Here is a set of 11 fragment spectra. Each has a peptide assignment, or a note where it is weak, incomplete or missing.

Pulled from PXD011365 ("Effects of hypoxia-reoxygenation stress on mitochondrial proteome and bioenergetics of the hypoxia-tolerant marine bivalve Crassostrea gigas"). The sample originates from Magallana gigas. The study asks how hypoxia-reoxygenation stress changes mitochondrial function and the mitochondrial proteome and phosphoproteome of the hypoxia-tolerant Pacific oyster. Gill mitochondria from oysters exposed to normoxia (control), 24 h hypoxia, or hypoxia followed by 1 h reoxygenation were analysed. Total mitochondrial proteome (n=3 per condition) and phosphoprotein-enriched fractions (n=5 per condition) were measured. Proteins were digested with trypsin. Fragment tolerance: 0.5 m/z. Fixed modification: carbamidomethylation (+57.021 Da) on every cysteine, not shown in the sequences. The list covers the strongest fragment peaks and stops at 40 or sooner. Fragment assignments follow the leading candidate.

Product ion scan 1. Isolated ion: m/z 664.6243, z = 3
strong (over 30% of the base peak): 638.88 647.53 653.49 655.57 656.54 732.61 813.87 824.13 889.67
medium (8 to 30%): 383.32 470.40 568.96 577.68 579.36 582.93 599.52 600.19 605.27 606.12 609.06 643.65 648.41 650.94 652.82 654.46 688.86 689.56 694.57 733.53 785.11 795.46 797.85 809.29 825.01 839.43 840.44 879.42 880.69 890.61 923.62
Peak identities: 879.42 is y8, 650.94 is y11^2 +CTC, 694.57 is y12^2 +S, 605.27 is b6, 656.54 is b12^2, 647.53 is b12-18^2
Assignment: DLVGGYSCTCPTGYQGTR [0.60]; or other [0.40]
Measured neutral mass: 1990.851 Da

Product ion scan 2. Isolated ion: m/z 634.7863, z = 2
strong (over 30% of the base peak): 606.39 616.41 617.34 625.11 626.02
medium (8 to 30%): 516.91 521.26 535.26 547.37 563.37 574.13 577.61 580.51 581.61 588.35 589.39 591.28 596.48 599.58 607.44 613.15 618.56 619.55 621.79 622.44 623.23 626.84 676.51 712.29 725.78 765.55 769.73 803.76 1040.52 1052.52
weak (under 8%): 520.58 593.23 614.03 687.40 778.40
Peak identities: 547.37 is y5, 676.51 is y6 +E, 1052.52 is y9 +DNF, 591.28 is y10^2 +E, 593.23 is b5
Assignment: SEDNFESALEK [0.90]
Modified residues: none
Elemental formula: C53H81N13O23
Precursor mass error: +1.0 ppm
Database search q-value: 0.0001
Measured neutral mass: 1267.558 Da

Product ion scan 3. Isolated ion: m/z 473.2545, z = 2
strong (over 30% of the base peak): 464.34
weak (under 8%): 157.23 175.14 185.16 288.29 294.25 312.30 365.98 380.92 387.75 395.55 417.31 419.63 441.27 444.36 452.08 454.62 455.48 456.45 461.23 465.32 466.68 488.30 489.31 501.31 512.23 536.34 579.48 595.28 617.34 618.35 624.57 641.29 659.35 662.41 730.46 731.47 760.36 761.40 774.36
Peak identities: 288.29 is y2 +IR, 417.31 is y3 +E, 488.30 is y4 +A, 617.34 is y5 +E, 730.46 is y6 +I, 441.27 is b4-17, 641.29 is b6-17, 501.31 is a5, 464.34 is precursor-18^2, 489.31 is y4 13C, 618.35 is y5 13C
Assignment: QSIEAEIR [0.99]
Modified residues: none
Elemental formula: C39H68N12O15
Precursor mass error: +1.8 ppm
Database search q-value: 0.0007
Measured neutral mass: 944.494 Da

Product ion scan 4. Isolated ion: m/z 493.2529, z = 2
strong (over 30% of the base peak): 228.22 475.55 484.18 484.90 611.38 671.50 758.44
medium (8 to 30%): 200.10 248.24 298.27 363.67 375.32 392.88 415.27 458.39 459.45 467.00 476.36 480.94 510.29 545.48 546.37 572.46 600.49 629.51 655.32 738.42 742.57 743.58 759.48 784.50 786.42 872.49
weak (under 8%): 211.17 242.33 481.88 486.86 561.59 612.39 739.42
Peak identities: 248.24 is y2 +TK, 510.29 is y4 +FD, 611.38 is y5 +T, 758.44 is y6 +F, 872.49 is y7 +N, 228.22 is b2 +LN, 375.32 is b3 +F, 476.36 is b4 +T, 738.42 is b6 +FD, 211.17 is b2-17, 458.39 is b4-18, 484.18 is precursor-18^2, 612.39 is y5 13C, 739.42 is b6 13C, 759.48 is y6 13C
Assignment: LNFTFDTK [0.99]
Modified residues: none
Elemental formula: C46H68N10O14
Precursor mass error: -0.4 ppm
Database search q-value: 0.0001
Measured neutral mass: 984.491 Da

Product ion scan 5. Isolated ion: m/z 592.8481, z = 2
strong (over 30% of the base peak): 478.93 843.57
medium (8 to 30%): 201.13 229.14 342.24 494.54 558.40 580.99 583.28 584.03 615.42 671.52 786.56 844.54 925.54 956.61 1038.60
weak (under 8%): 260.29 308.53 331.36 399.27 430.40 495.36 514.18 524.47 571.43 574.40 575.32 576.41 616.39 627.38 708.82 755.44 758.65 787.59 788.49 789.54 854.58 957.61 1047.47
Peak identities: 260.29 is y2 +LK, 331.36 is y3 +A, 430.40 is y4 +V, 558.40 is y5 +Q, 671.52 is y6 +L, 786.56 is y7 +D, 843.57 is y8 +G, 956.61 is y9 +I, 478.93 is y9^2, 229.14 is b2 +DL, 342.24 is b3 +I, 399.27 is b4 +G, 514.18 is b5 +D, 627.38 is b6 +L, 755.44 is b7 +Q, 854.58 is b8 +V, 925.54 is b9 +A, 1038.60 is b10 +L, 201.13 is a2, 584.03 is precursor-18^2, 787.59 is y7 13C, 844.54 is y8 13C, 957.61 is y9 13C
Assignment: DLIGDLQVALK [0.99]
Modified residues: none
Elemental formula: C53H93N13O17
Precursor mass error: +0.3 ppm
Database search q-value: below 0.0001
Measured neutral mass: 1183.682 Da

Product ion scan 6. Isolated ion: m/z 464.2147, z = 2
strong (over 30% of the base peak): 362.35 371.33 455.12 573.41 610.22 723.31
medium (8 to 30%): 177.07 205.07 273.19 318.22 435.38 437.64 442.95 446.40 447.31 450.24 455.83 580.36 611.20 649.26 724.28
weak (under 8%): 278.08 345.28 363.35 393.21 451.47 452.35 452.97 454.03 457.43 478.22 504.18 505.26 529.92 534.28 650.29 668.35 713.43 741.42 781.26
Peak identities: 450.24 is y4, 610.22 is y5 +C, 723.31 is y6 +I, 362.35 is y6^2, 205.07 is b2 +GF, 318.22 is b3 +I, 478.22 is b4 +C, 781.26 is b7 +SSE, 177.07 is a2, 455.12 is precursor-18^2, 611.20 is y5 13C, 724.28 is y6 13C
Assignment: GFICSSEK [0.99]
Modified residues: only the fixed ones
Elemental formula: C39H62N10O14S
Precursor mass error: -2.1 ppm
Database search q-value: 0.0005
Measured neutral mass: 926.415 Da

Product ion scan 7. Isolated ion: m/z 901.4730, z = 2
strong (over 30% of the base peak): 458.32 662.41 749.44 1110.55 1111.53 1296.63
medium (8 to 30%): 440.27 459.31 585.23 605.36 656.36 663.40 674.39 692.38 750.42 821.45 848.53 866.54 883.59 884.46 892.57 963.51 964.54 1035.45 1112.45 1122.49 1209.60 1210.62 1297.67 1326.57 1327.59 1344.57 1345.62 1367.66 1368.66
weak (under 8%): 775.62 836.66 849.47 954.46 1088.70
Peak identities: 458.32 is y4, 605.36 is y5 +F, 662.41 is y6 +G, 749.44 is y7 +S, 848.53 is y8 +V, 963.51 is y9 +D, 1110.55 is y10 +F, 1209.60 is y11 +V, 1296.63 is y12 +S, 1367.66 is y13 +A, 692.38 is b7, 954.46 is b9 +FD, 1344.57 is b13, 440.27 is y4-18, 775.62 is y15-18^2, 674.39 is b7-18, 821.45 is b8-18, 1035.45 is b10-18, 1122.49 is b11-18, 1326.57 is b13-18, 892.57 is precursor-18^2, 459.31 is y4 13C, 663.40 is y6 13C, 750.42 is y7 13C, 849.47 is y8 13C, 964.54 is y9 13C, 1111.53 is y10 13C, 1210.62 is y11 13C, 1297.67 is y12 13C, 1327.59 is b13-18 13C, 1345.62 is b13 13C, 1368.66 is y13 13C
Assignment: FSSIASVFDVSGFPTIK [0.99]
Modified residues: none
Elemental formula: C85H128N18O25
Precursor mass error: +0.9 ppm
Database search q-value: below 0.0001
Measured neutral mass: 1800.931 Da

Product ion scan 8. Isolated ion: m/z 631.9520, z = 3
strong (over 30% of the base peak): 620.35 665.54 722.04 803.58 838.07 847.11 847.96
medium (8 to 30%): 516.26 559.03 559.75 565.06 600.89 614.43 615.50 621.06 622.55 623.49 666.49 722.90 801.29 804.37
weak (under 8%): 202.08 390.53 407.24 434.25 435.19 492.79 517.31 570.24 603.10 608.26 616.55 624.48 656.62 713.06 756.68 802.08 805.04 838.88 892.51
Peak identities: 492.79 is y9^2, 600.89 is y11^2 +TD, 665.54 is y12^2 +E, 722.04 is y13^2 +L, 803.58 is y14^2 +Y, 847.11 is y15^2 +S, 603.10 is y16^3 +N, 202.08 is b2 +SN, 620.35 is b11^2, 838.07 is y15-18^2, 434.25 is b4-18, 565.06 is y15^3 or b5
Assignment: SNSYLETDIDTAHKNGE [0.90]
Modified residues: none
Elemental formula: C78H120N22O33
Precursor mass error: -2.4 ppm
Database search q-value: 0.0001
Measured neutral mass: 1892.834 Da

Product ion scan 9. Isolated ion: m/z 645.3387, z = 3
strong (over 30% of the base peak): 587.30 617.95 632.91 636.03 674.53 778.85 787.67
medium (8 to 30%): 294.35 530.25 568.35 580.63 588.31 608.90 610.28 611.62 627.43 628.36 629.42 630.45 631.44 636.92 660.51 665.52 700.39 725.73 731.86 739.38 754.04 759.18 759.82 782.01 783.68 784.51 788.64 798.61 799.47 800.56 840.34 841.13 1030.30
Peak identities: 587.30 is y5, 294.35 is y5^2, 568.35 is b9^2, 617.95 is b10^2 +V, 674.53 is b11^2 +I, 787.67 is b13^2 +PE, 608.90 is b10-18^2, 665.52 is b11-18^2, 700.39 is y6 or y12^2, 778.85 is b13-18^2 or b13-17^2, 588.31 is y5 13C
Assignment: EKYNIDQIMVIPEVSR [0.90]
Modified residues: none
Elemental formula: C85H140N22O27S
Precursor mass error: -1.9 ppm
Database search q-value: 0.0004
Measured neutral mass: 1932.994 Da

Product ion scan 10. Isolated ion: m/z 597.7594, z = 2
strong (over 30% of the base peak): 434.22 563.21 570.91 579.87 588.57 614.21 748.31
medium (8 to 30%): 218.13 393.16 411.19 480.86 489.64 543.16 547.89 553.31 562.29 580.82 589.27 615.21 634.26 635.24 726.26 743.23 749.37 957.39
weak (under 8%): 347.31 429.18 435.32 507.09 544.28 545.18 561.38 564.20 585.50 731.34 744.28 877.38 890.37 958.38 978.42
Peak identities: 218.13 is y2 +AK, 347.31 is y3 +E, 434.22 is y4 +S, 563.21 is y5 +E, 634.26 is y6 +A, 748.31 is y7 +N, 877.38 is y8 +E, 978.42 is y9 +T, 489.64 is y9^2, 561.38 is b5, 731.34 is y7-17, 480.86 is y9-18^2, 429.18 is b4-18, 543.16 is b5-18, 614.21 is b6-18, 743.23 is b7-18, 588.57 is precursor-18^2, 435.32 is y4 13C, 564.20 is y5 13C, 635.24 is y6 13C, 749.37 is y7 13C
Assignment: ESTENAESEAK [0.99]
Modified residues: none
Elemental formula: C46H75N13O24
Precursor mass error: -0.5 ppm
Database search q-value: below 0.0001
Measured neutral mass: 1193.504 Da

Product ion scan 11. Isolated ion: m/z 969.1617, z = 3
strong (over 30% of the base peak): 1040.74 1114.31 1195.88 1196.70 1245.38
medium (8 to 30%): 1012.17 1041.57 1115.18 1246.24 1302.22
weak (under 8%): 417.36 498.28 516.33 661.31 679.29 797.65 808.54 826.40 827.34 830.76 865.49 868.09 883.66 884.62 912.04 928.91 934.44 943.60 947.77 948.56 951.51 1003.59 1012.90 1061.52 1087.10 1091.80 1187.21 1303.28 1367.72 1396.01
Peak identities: 1012.17 is y17^2, 1040.74 is y18^2 +G, 1114.31 is y19^2 +F, 1195.88 is y20^2 +Y, 1245.38 is y21^2 +V, 417.36 is b4, 516.33 is b5 +V, 679.29 is b6 +Y, 826.40 is b7 +F, 883.66 is b8 +G, 951.51 is y8-18, 498.28 is b5-18, 661.31 is b6-18, 808.54 is b7-18, 865.49 is b8-18
Assignment: TAMLVYFGQQVVEEILDVQRPGCPR [0.90]
Modified residues: only the fixed ones
Elemental formula: C128H205N35O38S2
Precursor mass error: +0.2 ppm
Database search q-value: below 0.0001
Measured neutral mass: 2904.463 Da